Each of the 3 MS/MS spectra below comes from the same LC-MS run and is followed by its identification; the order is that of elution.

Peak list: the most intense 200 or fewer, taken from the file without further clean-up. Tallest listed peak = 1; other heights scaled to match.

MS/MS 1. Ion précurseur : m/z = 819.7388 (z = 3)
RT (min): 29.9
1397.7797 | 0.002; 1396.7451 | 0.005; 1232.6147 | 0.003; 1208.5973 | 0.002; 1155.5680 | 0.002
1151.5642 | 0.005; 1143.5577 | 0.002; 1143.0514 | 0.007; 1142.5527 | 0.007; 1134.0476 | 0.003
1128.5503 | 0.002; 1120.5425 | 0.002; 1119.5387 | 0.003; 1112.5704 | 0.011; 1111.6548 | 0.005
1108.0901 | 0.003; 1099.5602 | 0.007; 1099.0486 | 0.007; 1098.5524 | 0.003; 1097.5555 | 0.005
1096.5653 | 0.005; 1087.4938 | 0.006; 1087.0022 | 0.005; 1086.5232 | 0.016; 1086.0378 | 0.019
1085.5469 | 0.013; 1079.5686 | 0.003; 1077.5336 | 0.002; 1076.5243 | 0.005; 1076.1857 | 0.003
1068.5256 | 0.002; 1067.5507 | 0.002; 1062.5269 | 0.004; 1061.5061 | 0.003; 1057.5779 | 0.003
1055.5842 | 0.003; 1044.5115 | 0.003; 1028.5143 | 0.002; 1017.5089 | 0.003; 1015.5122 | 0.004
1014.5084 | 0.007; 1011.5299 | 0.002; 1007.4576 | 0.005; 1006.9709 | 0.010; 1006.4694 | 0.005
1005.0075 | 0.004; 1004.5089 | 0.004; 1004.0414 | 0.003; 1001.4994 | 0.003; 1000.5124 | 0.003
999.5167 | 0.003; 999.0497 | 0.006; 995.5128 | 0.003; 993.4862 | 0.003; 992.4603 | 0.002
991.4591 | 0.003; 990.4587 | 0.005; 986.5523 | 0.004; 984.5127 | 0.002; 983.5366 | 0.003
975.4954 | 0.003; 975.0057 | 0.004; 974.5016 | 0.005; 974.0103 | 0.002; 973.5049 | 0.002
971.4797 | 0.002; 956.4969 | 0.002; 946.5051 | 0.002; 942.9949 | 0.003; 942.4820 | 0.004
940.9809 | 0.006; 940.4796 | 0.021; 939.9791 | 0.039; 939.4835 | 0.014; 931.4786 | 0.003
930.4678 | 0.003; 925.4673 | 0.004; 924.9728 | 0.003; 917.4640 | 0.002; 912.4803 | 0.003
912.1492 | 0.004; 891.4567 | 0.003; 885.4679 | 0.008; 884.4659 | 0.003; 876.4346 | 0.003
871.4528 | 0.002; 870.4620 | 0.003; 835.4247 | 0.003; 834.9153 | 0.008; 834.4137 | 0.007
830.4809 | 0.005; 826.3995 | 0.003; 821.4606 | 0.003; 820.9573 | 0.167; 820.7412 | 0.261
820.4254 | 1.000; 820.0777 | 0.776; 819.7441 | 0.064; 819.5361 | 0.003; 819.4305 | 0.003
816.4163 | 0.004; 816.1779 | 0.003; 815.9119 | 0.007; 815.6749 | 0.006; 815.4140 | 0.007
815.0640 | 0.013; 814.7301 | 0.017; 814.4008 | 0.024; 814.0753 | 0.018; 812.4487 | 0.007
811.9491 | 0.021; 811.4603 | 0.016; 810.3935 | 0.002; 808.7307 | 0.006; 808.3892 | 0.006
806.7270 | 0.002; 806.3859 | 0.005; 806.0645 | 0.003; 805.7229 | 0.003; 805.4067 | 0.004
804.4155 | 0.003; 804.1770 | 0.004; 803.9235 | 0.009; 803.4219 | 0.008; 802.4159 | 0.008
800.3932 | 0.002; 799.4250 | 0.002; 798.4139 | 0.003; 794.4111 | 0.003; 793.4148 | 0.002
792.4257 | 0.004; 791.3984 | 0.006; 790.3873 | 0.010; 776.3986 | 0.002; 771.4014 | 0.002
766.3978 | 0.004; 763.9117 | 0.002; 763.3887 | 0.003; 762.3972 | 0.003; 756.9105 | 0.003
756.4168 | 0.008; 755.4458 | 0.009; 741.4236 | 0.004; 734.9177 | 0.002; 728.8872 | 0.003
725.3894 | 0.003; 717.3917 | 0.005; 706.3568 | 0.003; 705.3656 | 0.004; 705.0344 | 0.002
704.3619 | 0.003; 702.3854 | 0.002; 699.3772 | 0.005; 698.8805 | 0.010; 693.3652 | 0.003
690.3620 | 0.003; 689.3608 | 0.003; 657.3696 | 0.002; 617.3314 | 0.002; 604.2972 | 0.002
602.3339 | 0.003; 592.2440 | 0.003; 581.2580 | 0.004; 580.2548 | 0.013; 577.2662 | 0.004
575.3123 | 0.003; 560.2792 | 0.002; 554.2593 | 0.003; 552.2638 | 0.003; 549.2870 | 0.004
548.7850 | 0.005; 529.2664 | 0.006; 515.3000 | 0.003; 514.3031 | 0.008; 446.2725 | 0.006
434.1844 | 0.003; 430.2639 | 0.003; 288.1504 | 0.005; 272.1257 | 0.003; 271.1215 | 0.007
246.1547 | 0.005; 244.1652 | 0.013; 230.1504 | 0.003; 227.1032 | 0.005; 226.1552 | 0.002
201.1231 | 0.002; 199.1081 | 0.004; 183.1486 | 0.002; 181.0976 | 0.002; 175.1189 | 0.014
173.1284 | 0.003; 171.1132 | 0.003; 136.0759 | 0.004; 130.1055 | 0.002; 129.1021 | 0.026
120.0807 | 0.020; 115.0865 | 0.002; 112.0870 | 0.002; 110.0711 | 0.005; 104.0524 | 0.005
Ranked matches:
1. MRYEPLPSSFFAGNREELASR (0.90)
Matched intensity: 6%; Bonds covered: 10 of 20
Assigned peaks:
y1 175.1189
y4 446.2725
y5 575.3123
y6 704.3619
y8 974.5016
y15++ 834.4137
y17++ 939.4835
y19++ 1085.5469
b2 288.1504
b4 580.2548
b6 790.3873
b9 1061.5061
b10 1208.5973
b17++ 1006.4694
y8-H2O 956.4969
y9-NH3 1014.5084
y11-NH3 1232.6147
y17-H2O++ 930.4678
b2-NH3 271.1215
b3-NH3 434.1844
a4 552.2638
a6 762.3972
p-NH3+++ 814.0753
int. PSS 272.1257
M immonium 104.0524
R-NH3 immonium 112.0870
F immonium 120.0807
Y immonium 136.0759
b4 isotope 581.2580
y15++ isotope 834.9153
b17++ isotope 1006.9709
y9-NH3 isotope 1015.5122

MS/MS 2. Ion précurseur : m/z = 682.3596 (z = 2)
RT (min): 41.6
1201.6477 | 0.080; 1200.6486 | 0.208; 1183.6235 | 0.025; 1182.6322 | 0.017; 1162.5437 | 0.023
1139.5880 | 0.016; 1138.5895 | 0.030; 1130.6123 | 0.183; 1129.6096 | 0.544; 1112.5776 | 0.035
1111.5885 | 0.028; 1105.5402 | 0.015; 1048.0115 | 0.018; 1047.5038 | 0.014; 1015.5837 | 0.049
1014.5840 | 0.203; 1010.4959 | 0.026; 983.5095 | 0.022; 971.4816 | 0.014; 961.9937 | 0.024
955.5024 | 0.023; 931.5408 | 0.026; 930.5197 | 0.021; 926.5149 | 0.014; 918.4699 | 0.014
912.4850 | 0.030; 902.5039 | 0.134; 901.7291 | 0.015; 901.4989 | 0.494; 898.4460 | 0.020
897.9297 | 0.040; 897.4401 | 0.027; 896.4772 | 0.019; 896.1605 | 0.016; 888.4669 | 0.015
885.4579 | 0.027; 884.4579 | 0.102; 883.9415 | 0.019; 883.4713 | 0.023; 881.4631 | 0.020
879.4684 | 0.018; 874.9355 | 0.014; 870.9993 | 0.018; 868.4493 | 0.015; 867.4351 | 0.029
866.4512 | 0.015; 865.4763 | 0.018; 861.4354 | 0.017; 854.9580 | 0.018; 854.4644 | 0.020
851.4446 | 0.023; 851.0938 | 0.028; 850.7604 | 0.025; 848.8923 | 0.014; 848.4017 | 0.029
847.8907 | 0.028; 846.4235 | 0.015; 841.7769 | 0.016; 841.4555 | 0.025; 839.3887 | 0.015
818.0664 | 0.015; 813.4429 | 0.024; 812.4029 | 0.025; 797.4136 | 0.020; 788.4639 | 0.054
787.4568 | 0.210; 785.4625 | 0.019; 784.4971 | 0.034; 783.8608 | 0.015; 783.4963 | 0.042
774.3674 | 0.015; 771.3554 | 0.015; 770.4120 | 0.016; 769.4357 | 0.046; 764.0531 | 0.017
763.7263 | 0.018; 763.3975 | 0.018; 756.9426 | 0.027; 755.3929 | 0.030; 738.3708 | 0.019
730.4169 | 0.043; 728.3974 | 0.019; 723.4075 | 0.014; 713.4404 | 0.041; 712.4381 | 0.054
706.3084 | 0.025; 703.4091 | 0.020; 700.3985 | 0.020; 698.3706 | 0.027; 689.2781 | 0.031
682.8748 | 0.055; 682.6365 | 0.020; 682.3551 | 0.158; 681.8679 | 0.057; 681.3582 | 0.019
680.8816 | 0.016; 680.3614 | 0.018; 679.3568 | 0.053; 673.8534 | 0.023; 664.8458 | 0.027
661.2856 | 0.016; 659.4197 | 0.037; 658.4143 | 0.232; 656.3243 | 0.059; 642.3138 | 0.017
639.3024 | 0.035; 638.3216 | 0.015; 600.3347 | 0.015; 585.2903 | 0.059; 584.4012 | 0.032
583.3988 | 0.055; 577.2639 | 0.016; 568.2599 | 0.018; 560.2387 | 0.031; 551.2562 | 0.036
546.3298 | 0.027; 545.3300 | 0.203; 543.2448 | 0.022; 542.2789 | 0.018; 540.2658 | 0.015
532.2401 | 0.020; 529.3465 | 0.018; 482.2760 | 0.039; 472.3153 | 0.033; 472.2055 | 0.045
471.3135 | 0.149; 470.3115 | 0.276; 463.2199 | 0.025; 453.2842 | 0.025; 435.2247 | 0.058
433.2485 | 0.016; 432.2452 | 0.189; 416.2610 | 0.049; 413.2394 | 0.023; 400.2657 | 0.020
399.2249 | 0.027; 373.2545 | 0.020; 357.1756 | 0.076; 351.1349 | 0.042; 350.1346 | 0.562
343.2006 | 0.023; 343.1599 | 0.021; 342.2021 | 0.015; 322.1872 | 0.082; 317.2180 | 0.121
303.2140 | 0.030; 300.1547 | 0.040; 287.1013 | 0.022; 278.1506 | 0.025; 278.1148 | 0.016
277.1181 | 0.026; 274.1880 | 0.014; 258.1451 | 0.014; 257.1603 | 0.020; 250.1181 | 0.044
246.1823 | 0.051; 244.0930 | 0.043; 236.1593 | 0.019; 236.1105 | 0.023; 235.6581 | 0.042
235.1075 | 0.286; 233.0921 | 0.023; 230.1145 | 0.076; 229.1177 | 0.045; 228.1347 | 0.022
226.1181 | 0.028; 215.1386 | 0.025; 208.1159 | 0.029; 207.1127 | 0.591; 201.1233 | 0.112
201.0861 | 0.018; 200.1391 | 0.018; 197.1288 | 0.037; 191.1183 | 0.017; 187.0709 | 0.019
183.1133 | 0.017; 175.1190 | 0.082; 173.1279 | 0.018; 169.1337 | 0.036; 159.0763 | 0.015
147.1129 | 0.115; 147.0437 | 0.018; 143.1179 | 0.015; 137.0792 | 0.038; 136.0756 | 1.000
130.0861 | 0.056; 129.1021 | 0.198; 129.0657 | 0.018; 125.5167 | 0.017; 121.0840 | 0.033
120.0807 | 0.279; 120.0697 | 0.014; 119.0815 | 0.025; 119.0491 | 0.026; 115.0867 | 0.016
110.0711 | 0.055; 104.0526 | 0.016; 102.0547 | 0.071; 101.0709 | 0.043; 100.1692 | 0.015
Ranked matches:
1. YADLNELLDAVK (0.99)
Matched intensity: 61%; Bonds covered: 11 of 11
Assigned peaks:
y1 147.1129
y2 246.1823
y3 317.2180
y4 432.2452
y5 545.3300
y6 658.4143
y7 787.4568
y8 901.4989
y9 1014.5840
y10 1129.6096
y11 1200.6486
b2 235.1075
b3 350.1346
b4 463.2199
b5 577.2639
b6 706.3084
b9 1047.5038
y1-H2O 129.1021
y1-NH3 130.0861
y10-NH3 1112.5776
y11-H2O 1182.6322
y11-NH3 1183.6235
b5-NH3 560.2387
b6-NH3 689.2781
a2 207.1127
a4 435.2247
p++ 682.3551
int. AD-CO 159.0763
int. AD 187.0709
int. LN-CO 200.1391
int. DL-CO 201.1233
int. LN 228.1347
int. DL 229.1177
int. NE 244.0930
int. ADL 300.1547
int. LLD 342.2021
int. DLN 343.1599
int. LNE 357.1756
int. LDAV 399.2249
int. LLDA 413.2394
int. DLNE 472.2055
E immonium 102.0547
Y immonium 136.0756
Y immonium isotope 137.0792
a2 isotope 208.1159
b2 isotope 236.1105
b3 isotope 351.1349
y4 isotope 433.2485
y5 isotope 546.3298
y6 isotope 659.4197
y7 isotope 788.4639
y8 isotope 902.5039
y9 isotope 1015.5837
y10 isotope 1130.6123
y11 isotope 1201.6477
Probable second peptide in the scan: TQLKEQGMEDKFEEVFAEIPVVR, charge 4, m/z 681.35; its peaks: y1 175.1190, b2 230.1145, y2 274.1880, b3 343.2006, y3 373.2545, y4 470.3115, b5 600.3347, y6 712.4381, b6 728.3974

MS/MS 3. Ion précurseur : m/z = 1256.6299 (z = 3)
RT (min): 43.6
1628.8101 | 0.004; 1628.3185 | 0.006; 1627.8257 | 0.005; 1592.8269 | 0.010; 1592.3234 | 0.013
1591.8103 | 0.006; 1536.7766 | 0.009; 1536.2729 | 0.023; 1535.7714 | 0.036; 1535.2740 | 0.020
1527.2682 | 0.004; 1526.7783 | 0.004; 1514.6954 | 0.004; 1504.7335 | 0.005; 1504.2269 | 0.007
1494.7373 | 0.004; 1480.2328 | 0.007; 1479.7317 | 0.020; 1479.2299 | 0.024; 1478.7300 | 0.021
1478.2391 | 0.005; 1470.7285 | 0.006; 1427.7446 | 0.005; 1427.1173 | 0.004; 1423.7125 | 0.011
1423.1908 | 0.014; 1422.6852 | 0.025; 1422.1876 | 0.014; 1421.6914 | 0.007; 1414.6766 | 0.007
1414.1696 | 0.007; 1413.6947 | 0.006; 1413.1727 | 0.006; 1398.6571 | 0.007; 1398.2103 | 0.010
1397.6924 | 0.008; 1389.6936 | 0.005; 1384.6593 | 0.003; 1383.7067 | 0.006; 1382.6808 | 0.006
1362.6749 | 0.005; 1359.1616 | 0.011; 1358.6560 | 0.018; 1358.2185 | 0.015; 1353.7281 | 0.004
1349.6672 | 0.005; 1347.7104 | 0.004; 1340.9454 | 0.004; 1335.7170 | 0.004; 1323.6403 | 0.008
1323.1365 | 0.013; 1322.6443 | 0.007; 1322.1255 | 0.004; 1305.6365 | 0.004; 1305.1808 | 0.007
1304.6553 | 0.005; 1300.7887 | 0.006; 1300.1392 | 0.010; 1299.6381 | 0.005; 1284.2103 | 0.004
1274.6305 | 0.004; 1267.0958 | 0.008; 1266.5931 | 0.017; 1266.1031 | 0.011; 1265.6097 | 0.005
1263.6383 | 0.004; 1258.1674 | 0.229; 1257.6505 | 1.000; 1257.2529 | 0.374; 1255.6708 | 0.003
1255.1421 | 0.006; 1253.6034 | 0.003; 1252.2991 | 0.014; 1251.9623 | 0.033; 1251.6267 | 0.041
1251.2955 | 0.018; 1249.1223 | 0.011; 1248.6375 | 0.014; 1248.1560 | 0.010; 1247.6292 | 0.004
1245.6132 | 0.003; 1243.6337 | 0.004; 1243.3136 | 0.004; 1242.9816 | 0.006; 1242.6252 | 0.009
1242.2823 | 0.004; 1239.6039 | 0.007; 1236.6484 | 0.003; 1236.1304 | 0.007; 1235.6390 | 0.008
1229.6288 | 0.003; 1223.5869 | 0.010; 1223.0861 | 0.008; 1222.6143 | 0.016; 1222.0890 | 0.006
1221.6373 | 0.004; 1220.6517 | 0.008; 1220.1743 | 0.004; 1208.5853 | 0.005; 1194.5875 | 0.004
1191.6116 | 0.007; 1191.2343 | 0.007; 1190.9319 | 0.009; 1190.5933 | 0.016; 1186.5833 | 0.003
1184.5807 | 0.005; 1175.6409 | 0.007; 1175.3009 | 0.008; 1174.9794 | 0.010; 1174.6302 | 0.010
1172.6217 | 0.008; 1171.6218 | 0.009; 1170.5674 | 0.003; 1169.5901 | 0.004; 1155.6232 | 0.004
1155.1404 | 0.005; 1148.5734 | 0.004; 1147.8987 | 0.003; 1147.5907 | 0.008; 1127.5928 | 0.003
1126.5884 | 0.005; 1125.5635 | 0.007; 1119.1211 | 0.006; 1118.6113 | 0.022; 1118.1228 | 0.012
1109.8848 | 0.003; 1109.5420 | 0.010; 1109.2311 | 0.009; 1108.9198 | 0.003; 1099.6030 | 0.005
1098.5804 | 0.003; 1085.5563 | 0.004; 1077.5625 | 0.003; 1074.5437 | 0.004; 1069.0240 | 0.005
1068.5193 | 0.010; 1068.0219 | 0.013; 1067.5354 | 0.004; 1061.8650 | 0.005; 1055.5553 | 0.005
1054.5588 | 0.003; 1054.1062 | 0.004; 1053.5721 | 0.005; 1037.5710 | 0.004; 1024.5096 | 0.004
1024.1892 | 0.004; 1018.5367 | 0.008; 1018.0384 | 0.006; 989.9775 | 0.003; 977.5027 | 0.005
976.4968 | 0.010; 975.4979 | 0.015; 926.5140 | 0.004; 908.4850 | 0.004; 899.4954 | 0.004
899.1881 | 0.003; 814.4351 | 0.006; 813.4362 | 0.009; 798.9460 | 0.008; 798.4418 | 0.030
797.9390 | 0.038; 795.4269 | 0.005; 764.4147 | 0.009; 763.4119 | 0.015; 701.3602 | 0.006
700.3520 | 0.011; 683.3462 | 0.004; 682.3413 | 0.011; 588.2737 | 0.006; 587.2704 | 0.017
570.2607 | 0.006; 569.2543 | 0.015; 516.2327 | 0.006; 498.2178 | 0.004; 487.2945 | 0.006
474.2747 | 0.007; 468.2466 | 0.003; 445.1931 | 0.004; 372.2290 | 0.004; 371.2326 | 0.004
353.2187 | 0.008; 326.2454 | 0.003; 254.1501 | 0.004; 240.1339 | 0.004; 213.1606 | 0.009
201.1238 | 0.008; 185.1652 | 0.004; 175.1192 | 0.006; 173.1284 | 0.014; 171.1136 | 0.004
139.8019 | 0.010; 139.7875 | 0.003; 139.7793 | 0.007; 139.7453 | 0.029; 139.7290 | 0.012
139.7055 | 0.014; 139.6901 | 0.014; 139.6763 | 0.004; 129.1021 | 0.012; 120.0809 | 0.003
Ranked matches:
1. TVEDAAILLQAISGHDRKDSTSANCPVPDFEAALGR (0.90)
Matched intensity: 11%; Bonds covered: 19 of 35
Assigned peaks:
y1 175.1192
y5 487.2945
y7 763.4119
y9 975.4979
y10 1074.5437
y11 1171.6218
y12 1274.6305
y20++ 1067.5354
y23++ 1222.0890
y24++ 1265.6097
y25++ 1322.1255
y27++ 1421.6914
y28++ 1478.2391
b2 201.1238
b4 445.1931
b5 516.2327
b6 587.2704
b7 700.3520
b8 813.4362
b9 926.5140
b23++ 1190.5933
b24++ 1247.6292
y22-H2O++ 1184.5807
y27-NH3++ 1413.1727
b5-H2O 498.2178
b6-H2O 569.2543
b7-H2O 682.3413
b8-H2O 795.4269
b10-NH3 1037.5710
b29-NH3++ 1494.7373
a2 173.1284
F immonium 120.0809
b6-H2O isotope 570.2607
b6 isotope 588.2737
b7-H2O isotope 683.3462
b7 isotope 701.3602
y7 isotope 764.4147
b8 isotope 814.4351
y9 isotope 976.4968
y9 2nd isotope 977.5027
y11 isotope 1172.6217
y24++ isotope 1266.1031
y27++ isotope 1422.1876
y27++ 2nd isotope 1422.6852
y27++ 3rd isotope 1423.1908

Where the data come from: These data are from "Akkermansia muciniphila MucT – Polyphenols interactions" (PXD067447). This one is from Akkermansia muciniphila ATCC BAA-835. Recorded for this sample: strain: MucT (ATCC BAA-835); material: cells; medium: basal medium; treatment: vehicle control; time: 21 h. The protein sample was treated with trypsin for digestion. Fragmentation: HCD; instrument: Orbitrap Exploris 480.